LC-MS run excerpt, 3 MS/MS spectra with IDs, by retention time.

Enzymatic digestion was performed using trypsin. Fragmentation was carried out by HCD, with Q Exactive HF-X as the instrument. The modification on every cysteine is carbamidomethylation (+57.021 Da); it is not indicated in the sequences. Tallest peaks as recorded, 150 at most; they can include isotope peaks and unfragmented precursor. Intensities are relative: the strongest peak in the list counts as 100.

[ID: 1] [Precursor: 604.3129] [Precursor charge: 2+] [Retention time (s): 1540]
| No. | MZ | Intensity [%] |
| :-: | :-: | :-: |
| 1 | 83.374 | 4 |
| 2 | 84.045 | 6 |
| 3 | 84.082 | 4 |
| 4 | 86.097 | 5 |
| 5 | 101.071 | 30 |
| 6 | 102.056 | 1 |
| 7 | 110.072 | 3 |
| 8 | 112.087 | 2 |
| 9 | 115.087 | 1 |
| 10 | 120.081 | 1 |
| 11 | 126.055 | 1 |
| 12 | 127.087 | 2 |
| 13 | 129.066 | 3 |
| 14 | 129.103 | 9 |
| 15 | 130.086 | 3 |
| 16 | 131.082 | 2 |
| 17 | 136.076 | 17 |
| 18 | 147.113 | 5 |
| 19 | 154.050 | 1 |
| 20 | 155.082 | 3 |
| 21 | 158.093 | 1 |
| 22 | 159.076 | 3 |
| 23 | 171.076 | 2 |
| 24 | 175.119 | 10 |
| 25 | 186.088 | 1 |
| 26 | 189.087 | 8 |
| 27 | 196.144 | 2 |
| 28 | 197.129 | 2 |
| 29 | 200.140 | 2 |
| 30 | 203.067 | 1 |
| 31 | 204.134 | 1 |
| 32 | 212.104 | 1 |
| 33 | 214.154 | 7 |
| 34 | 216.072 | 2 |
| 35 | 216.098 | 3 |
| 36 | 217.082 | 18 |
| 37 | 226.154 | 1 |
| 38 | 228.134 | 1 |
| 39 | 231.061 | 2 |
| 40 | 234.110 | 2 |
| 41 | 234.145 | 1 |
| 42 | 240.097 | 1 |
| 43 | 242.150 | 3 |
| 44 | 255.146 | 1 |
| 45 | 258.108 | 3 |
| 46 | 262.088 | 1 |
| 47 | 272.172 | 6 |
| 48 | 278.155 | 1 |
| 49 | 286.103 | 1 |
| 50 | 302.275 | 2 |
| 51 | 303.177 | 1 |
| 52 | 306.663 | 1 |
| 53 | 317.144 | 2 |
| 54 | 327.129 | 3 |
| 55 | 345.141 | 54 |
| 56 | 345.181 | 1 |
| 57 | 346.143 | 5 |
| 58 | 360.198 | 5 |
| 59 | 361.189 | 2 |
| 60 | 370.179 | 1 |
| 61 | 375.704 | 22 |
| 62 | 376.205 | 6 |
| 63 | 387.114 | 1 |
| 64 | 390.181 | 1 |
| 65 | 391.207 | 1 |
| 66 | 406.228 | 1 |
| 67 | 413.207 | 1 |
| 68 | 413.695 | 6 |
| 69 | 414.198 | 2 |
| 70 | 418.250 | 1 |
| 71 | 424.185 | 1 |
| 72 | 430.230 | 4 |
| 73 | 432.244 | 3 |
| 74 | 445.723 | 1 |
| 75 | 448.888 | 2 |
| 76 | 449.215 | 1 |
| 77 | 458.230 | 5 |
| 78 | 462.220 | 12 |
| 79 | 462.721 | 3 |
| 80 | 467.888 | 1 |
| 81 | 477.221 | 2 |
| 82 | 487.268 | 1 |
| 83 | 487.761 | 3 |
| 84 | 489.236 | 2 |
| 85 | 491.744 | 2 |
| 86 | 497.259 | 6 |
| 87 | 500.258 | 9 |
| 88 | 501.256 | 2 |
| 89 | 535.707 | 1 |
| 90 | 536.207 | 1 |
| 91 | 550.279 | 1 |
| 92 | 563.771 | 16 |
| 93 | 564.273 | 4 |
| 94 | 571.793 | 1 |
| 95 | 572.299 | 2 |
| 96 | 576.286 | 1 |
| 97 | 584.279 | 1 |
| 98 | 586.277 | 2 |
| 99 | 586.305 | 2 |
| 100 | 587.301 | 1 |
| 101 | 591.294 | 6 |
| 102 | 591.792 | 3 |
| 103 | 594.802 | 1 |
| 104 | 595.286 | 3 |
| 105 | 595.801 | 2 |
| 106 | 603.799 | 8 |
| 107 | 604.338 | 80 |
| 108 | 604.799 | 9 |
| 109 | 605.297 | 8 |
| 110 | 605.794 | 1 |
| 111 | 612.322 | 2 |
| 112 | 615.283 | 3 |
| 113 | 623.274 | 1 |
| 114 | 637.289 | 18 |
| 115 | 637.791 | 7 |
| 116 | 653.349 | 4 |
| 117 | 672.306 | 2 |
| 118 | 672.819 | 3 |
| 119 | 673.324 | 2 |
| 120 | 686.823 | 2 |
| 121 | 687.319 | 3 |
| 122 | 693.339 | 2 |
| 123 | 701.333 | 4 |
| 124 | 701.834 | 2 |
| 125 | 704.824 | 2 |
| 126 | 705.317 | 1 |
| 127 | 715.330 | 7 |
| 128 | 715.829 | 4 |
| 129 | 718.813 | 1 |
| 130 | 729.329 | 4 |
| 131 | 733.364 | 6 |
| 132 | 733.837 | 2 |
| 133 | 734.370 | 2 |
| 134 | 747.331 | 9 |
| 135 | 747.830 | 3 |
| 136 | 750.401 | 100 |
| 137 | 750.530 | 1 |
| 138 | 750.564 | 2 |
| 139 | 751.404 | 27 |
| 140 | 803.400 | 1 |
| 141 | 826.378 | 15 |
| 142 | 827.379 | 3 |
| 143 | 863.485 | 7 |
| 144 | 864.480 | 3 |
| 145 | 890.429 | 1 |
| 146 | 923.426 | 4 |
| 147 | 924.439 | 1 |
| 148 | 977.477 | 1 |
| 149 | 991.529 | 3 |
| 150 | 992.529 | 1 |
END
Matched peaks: 175.119 y_1 +R, 303.177 y_2 +Q, 360.198 y_3 +G, 497.259 y_4 +H, 653.349 y_6 +GV, 750.401 y_7 +P, 375.704 y_7++, 863.485 y_8 +I, 432.244 y_8++, 217.082 b_2 +SE, 345.141 b_3 +Q, 458.230 b_4 +I, 158.093 y_1-NH3, 487.761 y_9-NH3++, 327.129 b_3-H2O, 189.087 a_2, 317.144 a_3, 430.230 a_4, 595.801 p-NH3++, 127.087 internal PG-CO, 155.082 internal PG, 186.088 internal GQ, 214.154 internal QI-CO, 240.097 internal EQ-H2O, 242.150 internal QI, 258.108 internal EQ, 391.207 internal PGVH, 576.286 internal PGVHGQ, 84.045 imm. E-H2O, 86.097 imm. L/I, 101.071 imm. Q, 102.056 imm. E, 110.072 imm. H, 112.087 imm. R-NH3, 346.143 b_3 iso1, 376.205 y_7++ iso1, 751.404 y_7 iso1
Top candidate: SEQIPGVHGQR - 99%
Molecular formula: C50H82N18O17; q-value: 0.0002

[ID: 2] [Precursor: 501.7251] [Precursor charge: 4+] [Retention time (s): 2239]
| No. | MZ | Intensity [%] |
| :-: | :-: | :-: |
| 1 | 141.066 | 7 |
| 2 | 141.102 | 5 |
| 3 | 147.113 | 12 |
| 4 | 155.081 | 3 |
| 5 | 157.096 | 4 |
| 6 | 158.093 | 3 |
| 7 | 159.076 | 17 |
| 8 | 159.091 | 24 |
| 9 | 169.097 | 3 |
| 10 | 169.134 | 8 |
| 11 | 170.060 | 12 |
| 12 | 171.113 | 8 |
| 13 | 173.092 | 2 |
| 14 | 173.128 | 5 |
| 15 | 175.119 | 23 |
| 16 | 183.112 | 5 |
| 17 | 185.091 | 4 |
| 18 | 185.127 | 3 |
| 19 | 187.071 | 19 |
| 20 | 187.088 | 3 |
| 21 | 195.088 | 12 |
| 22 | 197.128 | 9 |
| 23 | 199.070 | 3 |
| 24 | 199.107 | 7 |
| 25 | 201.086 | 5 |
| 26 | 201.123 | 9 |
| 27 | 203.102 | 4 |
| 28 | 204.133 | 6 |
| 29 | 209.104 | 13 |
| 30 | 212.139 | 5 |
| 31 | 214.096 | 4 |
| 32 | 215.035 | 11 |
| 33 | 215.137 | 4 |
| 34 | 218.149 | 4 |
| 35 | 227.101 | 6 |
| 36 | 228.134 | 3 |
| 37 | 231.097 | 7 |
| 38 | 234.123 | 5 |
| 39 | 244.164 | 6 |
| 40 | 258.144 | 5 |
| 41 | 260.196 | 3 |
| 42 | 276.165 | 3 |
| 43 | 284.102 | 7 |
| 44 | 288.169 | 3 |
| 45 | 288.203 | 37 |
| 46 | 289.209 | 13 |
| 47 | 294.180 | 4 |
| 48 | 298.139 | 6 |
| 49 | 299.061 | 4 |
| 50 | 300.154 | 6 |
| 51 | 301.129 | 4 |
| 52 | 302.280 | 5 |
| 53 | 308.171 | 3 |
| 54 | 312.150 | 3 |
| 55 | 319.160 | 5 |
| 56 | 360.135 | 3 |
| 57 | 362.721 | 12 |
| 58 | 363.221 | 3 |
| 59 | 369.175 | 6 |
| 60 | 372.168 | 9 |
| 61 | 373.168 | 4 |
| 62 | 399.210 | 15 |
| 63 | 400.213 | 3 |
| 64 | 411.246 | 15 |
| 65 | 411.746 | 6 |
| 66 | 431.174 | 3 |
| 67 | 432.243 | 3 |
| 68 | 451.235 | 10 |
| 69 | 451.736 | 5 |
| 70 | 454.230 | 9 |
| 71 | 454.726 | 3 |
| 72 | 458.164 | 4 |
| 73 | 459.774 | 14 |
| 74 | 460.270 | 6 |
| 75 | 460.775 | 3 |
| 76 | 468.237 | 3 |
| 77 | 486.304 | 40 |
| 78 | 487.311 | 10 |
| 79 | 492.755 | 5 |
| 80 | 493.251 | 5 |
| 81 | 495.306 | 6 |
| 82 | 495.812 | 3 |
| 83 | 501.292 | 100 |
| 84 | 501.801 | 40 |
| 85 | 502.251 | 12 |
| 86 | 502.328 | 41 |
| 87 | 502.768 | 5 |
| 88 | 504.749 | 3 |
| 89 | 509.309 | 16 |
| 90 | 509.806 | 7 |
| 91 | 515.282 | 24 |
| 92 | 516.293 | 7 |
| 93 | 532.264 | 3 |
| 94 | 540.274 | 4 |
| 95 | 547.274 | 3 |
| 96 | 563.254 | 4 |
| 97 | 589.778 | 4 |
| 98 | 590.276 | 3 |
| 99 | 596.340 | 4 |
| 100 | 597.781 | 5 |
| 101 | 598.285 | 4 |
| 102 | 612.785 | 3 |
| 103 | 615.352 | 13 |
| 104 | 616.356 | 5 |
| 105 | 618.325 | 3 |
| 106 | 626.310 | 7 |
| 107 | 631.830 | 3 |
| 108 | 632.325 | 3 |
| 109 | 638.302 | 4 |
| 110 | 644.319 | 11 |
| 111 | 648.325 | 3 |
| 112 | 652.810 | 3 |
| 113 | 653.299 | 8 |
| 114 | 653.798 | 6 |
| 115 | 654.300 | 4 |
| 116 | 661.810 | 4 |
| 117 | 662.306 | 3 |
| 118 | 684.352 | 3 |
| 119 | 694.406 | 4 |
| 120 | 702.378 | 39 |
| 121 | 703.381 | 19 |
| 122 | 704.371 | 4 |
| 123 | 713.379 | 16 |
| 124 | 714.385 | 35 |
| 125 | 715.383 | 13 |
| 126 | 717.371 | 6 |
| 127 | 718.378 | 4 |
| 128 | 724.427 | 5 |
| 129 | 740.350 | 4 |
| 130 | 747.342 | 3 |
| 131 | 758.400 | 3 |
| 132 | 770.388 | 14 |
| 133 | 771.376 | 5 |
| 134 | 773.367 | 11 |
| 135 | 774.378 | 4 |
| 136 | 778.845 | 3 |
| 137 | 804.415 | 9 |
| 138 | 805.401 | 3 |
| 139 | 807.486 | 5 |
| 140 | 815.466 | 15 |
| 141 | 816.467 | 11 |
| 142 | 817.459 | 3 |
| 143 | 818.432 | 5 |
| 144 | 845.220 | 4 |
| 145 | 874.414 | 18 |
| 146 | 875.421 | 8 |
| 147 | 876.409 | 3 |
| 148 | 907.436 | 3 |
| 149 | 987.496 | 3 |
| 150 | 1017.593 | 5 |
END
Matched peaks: 175.119 y_1 +R, 399.210 y_3 +SH, 713.379 y_6 +NSL, 770.388 y_7 +G, 907.436 y_8 +H, 454.230 y_8++, 504.749 y_9++ +T, 540.274 y_10++ +A, 597.781 y_11++ +D, 661.810 y_12++ +Q, 778.845 y_14++ +SM[+15.9949], 301.129 b_2 +WN, 158.093 y_1-NH3, 652.810 y_12-H2O++, 653.299 y_12-NH3++, 284.102 b_2-NH3, 431.174 b_3-NH3, 159.091 imm. W, 400.213 y_3 iso1, 598.285 y_11++ iso1, 653.798 y_12-NH3++ iso1, 654.300 y_12-NH3++ iso2, 662.306 y_12++ iso1
Top candidate: WNFSM[+15.9949]QDATHGNSLSHR - 99%
Molecular formula: C84H122N28O28S; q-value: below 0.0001
Probable co-eluting peptide: KKPVAEAPPVITEEPEAAK (4+), giving 147.113 y_1, 218.149 y_2, 515.282 y_5, 644.319 y_6, 773.367 y_7, 874.414 y_8, 987.496 y_9

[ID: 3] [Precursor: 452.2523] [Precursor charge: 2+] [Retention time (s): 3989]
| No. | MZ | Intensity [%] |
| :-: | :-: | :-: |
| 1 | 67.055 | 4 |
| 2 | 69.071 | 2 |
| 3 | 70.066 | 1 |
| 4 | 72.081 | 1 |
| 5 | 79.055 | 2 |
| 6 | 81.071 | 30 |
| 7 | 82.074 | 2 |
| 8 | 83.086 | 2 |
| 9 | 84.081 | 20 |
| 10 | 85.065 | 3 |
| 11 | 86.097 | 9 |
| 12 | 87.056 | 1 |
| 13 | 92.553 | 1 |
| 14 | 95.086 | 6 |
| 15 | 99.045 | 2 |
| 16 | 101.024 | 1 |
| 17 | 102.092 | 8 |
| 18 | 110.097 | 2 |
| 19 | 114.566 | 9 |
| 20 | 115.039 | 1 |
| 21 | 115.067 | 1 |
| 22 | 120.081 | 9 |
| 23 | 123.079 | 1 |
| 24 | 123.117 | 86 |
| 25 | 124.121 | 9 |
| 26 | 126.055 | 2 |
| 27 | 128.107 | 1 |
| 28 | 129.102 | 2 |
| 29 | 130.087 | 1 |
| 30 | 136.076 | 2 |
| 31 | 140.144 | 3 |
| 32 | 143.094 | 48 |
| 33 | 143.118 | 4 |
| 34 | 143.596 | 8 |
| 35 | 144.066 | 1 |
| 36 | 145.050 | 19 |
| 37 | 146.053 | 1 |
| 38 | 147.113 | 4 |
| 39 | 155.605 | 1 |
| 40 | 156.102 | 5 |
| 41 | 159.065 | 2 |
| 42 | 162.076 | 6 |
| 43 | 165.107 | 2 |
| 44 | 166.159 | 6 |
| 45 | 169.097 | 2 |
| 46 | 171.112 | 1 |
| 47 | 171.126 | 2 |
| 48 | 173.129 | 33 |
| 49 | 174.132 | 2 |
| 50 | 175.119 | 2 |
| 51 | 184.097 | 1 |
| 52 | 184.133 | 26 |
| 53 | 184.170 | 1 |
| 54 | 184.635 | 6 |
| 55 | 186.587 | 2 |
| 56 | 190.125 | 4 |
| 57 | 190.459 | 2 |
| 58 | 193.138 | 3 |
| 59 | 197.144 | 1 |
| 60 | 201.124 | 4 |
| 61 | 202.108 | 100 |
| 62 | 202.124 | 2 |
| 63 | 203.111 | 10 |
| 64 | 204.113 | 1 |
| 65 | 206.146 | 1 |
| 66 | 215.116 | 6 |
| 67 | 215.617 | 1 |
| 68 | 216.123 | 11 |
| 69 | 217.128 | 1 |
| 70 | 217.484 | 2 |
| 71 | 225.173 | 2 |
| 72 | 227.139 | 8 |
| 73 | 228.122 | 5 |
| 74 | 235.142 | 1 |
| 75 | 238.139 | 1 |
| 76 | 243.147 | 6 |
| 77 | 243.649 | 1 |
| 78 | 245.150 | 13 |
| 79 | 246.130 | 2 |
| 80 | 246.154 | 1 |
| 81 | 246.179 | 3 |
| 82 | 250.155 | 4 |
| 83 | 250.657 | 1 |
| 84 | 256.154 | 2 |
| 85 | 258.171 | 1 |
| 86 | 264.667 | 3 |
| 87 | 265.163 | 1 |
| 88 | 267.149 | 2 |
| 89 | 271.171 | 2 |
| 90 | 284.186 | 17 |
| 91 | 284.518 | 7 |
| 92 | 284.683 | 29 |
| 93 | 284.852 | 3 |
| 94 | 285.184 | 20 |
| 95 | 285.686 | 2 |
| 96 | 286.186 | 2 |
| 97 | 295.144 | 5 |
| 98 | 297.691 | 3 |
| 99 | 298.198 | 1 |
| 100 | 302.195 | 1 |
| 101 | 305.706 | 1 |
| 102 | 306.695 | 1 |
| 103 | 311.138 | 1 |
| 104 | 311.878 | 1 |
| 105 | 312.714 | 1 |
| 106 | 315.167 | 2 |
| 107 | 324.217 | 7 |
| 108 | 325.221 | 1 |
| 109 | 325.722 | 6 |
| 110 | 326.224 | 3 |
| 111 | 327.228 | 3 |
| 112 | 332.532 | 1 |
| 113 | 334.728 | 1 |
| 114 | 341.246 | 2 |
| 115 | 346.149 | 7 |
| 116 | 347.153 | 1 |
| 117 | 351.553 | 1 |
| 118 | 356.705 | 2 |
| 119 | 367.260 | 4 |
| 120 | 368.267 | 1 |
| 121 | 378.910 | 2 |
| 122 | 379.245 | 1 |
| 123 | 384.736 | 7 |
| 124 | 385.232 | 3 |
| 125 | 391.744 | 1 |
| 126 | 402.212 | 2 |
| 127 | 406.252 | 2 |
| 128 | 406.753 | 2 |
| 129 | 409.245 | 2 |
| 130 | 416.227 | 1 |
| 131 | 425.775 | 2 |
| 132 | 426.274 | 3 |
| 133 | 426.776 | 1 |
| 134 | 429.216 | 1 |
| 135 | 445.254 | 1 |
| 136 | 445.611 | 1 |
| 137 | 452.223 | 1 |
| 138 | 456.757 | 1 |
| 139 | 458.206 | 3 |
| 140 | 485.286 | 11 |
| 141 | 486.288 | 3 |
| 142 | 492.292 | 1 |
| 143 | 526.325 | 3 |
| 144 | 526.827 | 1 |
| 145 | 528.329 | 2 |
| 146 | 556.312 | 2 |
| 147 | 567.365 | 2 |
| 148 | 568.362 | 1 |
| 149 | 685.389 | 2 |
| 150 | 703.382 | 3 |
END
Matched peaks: 147.113 y_1 +K, 246.179 y_2 +V, 409.245 y_3 +Y, 556.312 y_4 +F, 703.382 y_5 +F, 201.124 b_2 +SL, 129.102 y_1-H2O, 130.087 y_1-NH3, 173.129 a_2, 72.081 imm. V, 84.081 imm. K-NH3, 86.097 imm. L/I, 120.081 imm. F, 136.076 imm. Y, 174.132 a_2 iso1
Top candidate: SLFFYVK - 90%
Molecular formula: C47H66N8O10; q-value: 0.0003